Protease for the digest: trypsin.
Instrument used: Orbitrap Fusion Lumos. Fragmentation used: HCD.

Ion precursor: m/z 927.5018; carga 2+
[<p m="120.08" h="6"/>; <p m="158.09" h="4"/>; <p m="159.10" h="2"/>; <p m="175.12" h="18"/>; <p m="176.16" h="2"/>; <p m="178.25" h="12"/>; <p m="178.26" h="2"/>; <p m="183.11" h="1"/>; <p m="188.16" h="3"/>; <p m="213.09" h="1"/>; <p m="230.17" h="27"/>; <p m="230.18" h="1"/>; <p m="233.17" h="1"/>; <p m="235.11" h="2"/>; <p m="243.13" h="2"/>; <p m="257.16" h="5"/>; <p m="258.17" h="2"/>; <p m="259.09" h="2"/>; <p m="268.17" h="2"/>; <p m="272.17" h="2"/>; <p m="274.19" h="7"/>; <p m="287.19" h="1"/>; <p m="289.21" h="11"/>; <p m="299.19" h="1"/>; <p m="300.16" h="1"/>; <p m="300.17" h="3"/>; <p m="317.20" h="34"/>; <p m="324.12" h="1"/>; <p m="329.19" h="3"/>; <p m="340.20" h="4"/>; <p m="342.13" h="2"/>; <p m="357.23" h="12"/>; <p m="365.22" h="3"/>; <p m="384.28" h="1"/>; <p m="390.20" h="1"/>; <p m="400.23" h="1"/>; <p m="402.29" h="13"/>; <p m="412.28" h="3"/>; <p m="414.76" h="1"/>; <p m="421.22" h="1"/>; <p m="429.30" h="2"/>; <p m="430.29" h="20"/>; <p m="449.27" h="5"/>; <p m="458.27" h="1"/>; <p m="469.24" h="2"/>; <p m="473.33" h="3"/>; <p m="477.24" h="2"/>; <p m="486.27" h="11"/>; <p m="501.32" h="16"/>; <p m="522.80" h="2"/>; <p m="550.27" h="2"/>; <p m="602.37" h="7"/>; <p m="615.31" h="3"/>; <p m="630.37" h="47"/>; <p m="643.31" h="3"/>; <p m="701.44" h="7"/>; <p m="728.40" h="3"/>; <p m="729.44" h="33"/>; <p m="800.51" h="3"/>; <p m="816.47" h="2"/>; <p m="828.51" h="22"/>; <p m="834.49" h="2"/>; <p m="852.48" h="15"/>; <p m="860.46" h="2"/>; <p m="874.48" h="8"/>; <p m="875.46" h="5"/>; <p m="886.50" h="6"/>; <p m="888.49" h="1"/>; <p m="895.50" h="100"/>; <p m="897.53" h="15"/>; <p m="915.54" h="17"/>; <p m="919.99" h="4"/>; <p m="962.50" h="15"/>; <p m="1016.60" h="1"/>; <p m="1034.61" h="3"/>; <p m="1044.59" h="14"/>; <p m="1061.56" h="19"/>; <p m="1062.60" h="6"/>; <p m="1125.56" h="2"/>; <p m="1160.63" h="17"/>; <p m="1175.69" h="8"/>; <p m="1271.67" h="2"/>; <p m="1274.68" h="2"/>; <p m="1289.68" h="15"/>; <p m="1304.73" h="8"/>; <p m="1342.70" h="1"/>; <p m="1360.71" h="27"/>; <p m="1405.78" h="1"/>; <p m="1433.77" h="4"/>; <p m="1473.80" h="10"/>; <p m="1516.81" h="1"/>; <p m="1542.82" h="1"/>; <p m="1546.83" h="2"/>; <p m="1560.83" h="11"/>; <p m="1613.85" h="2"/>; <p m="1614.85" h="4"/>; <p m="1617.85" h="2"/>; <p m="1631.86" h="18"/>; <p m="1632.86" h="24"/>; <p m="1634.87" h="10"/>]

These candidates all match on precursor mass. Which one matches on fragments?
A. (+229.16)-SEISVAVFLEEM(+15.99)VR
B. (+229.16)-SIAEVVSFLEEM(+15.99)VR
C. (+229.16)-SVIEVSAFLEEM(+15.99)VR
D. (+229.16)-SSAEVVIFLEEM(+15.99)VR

B

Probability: 99%
Identified fragments:
ion	m/z
imm F	120.08
y1-NH3+	158.09
y1+	175.12
tag ion	230.17
y2-NH3+	257.16
y2+	274.19
a1+	289.21
internal AEV	300.16
b1+	317.20
y3-CH4SO+	357.23
internal FLE	390.20
a2+	402.29
b2-H2O+	412.28
y3+	421.22
b2+	430.29
a3+	473.33
internal SFLE	477.24
y4-CH4SO+	486.27
b3+	501.32
y4+	550.27
a4+	602.37
y5-CH4SO+	615.31
b4+	630.37
a5+	701.44
y6-CH4SO+	728.40
b5+	729.44
a6+	800.51
b6+	828.51
y7-CH4SO+	875.46
parent-CH4SO++	895.50
b7-H2O+	897.53
b7+	915.54
y8-CH4SO+	962.50
a8+	1034.61
b8-H2O+	1044.59
y9-CH4SO+	1061.56
b8+	1062.60
y9+	1125.56
y10-CH4SO+	1160.63
b9+	1175.69
y11-CH4SO+	1289.68
b10+	1304.73
y12-CH4SO+	1360.71
a11+	1405.78
b11+	1433.77
y13-CH4SO+	1473.80
b12-CH4SO+	1516.81